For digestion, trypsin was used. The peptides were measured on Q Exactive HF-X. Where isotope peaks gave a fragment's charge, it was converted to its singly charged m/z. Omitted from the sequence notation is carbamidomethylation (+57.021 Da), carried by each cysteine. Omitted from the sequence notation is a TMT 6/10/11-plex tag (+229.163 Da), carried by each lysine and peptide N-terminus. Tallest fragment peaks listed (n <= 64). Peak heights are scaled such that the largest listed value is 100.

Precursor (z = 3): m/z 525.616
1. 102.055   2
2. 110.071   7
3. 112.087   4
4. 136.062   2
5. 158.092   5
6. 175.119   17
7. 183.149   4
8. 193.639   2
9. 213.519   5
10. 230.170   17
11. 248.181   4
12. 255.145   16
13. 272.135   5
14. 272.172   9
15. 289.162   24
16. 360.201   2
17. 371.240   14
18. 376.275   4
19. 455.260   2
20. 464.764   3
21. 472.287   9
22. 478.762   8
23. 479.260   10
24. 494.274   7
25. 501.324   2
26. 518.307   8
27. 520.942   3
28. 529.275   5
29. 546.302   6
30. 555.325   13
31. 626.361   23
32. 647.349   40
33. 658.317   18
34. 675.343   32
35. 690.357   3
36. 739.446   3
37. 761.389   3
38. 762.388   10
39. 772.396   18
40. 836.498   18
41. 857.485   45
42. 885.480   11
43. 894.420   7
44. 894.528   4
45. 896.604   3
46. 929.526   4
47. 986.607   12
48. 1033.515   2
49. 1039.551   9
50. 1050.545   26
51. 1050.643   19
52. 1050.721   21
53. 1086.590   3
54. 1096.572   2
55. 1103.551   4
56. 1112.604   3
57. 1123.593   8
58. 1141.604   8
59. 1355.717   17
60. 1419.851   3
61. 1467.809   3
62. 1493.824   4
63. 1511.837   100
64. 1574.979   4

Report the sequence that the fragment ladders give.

Neutral precursor mass: 1573.826 Da, from m/z 525.616 at charge 3+.

With water plus a proton (19.018) as the starting point, the y ladder from the C-terminus reads:
y1 175.119: +156.101 = R
y2 272.172: +97.053 = P
y3 371.240: +99.068 = V
y4 472.287: +101.047 = T
y6 690.357: +218.070 = a gap (could be A + M(+15.99), or M + S, in either order)
Mass difference, last y ion to MH+: 884.48 = an open gap

The b ladder begins at 1.007 (a proton) and is read from the N-terminus:
b2 546.302: +545.295 = a gap (could be C(+57.02) + R, after taking off the terminal +229.16, in either order)
b3 675.343: +129.041 = E
b4 772.396: +97.053 = P
b5 885.480: +113.084 = L/I
b7 1103.551: +218.071 = a gap (could be A + M(+15.99), or M + S, in either order)

Combined: <545.295>EPL<218.071>TVPR. These steps give only the mass of each gap. L is written for L/I.

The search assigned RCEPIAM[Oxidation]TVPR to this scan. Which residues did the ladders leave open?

545.295: [TMT6plex]-RC[Carbamidomethyl], 545.295 by calculation
218.071: AM[Oxidation], 218.073 by calculation
The peptide's calculated mass is 1573.827 Da.

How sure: 0.99
Interpreted peaks:
| m/z | ion |
|---|---|
| 102.055 | immonium E |
| 112.087 | immonium R-NH3 |
| 158.092 | y1-NH3 |
| 175.119 | y1 |
| 193.639 | b1++ |
| 230.170 | intact tag |
| 255.145 | y2-NH3 |
| 272.172 | y2 |
| 371.240 | y3 |
| 455.260 | y4-NH3 |
| 472.287 | y4 |
| 478.762 | b6++ |
| 479.260 | b6++ iso1 |
| 518.307 | a2 |
| 529.275 | b2-NH3 |
| 546.302 | b2 |
| 555.325 | y5-CH4SO |
| 626.361 | y6-CH4SO |
| 647.349 | a3 |
| 658.317 | b3-NH3 |
| 675.343 | b3 |
| 690.357 | y6 |
| 739.446 | y7-CH4SO |
| 772.396 | b4 |
| 836.498 | y8-CH4SO |
| 857.485 | a5 |
| 885.480 | b5 |
| 1039.551 | b7-CH4SO |
| 1103.551 | b7 |